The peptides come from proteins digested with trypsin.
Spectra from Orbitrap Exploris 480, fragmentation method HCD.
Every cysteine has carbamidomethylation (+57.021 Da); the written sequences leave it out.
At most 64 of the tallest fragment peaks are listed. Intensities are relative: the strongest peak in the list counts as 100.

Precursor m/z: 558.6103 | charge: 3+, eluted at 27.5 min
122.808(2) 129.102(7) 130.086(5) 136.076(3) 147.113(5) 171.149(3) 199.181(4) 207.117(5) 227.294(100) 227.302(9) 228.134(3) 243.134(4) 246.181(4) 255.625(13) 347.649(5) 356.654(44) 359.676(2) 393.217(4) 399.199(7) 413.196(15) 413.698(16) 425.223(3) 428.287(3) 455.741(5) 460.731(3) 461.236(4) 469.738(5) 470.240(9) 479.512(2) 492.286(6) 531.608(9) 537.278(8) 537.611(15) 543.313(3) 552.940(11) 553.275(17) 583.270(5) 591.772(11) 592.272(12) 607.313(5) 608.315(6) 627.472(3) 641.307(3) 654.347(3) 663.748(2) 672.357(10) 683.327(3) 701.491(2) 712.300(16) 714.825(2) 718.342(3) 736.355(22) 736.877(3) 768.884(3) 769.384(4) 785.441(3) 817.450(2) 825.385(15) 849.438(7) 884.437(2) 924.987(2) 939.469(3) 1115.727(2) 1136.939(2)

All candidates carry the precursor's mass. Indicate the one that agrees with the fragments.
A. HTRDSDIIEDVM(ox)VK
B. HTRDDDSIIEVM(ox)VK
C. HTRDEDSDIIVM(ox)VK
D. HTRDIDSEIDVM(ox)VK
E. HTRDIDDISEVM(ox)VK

A, namely HTRDSDIIEDVM(ox)VK. Matching b and y ions: 18 for A, 9 for B, 9 for C, 14 for D and 9 for E.

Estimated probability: 99%
Peak assignments: y1 147.113; y2 246.181; y3 393.217; y4 492.286; y5 607.313; y6 736.355; y7 849.438; y7^2 425.223; y13^2 768.884; b4^2 255.625; b6 712.300; b6^2 356.654; b7 825.385; b7^2 413.196; b8^2 469.738; b10^2 591.772; b11^2 641.307; b12^2 714.825; y1-H2O 129.102; y1-NH3 130.086; y4-CH4SO 428.287; y5-CH4SO 543.313; y6-CH4SO 672.357; y6-H2O 718.342; y6-H2O^2 359.676; y7-CH4SO 785.441; b6-H2O^2 347.649; b8-H2O^2 460.731; parent-CH4SO^3 537.278; parent-NH3^3 552.940; int(IE) 243.134; b7^2 iso1 413.698; parent-CH4SO^3 iso1 537.611; parent-NH3^3 iso1 553.275; b10^2 iso1 592.272; y13^2 iso1 769.384